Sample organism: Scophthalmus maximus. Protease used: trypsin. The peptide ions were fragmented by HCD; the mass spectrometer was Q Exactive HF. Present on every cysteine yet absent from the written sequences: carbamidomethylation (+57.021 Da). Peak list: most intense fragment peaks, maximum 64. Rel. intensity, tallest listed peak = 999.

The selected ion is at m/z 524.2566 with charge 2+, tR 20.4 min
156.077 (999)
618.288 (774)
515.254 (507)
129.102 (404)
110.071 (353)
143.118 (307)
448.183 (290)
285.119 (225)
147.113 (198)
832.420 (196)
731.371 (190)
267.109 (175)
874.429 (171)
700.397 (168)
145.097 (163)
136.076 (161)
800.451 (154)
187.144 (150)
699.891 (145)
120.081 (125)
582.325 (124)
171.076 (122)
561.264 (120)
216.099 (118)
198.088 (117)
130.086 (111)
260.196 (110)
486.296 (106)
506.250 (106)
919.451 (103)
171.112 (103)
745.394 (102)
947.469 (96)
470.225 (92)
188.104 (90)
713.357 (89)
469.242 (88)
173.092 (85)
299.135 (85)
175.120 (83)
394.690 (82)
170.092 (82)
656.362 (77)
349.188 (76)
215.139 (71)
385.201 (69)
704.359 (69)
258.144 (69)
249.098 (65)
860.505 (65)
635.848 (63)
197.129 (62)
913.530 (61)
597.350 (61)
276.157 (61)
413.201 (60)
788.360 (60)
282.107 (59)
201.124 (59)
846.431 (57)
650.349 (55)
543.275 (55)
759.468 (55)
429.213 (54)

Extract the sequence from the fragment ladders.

The precursor, m/z 524.2566 with charge state 2+, has neutral mass 1046.499 Da.

y series | from C-terminus | start H2O + H+ (19.018):
y1 156.077: +137.059 = H
y2 285.119: +129.042 = E
y3 448.183: +163.064 = Y
y4 561.264: +113.081 = L/I
y5 618.288: +57.024 = G
y6 731.371: +113.083 = L/I
y7 832.420: +101.049 = T
y8 919.451: +87.031 = S
What remains between the final y ion and the whole peptide (MH+)? 128.05 = Q

The matched sequence, QSTLGLYEH, has a theoretical mass of 1046.503 Da. The masses do not tell L from I, so that choice is not read from the ladders.

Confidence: firm
Annotation: 110.07 H immonium, 136.08 Y immonium, 143.12 int(LG-CO), 156.08 y1, 171.11 int(LG), 187.14 int(TL-CO), 188.10 a2, 197.13 int(TL-H2O), 198.09 b2-H2O, 215.14 int(TL), 216.10 b2, 267.11 y2-H2O, 285.12 y2, 299.14 b3-H2O, 413.20 b4-NH3, 448.18 y3, 469.24 b5-H2O, 470.23 b5-NH3, 515.25 p-H2O++, 561.26 y4, 582.33 b6-H2O, 618.29 y5, 713.36 y6-H2O, 731.37 y6, 745.39 b7-H2O, 832.42 y7, 874.43 b8-H2O, 919.45 y8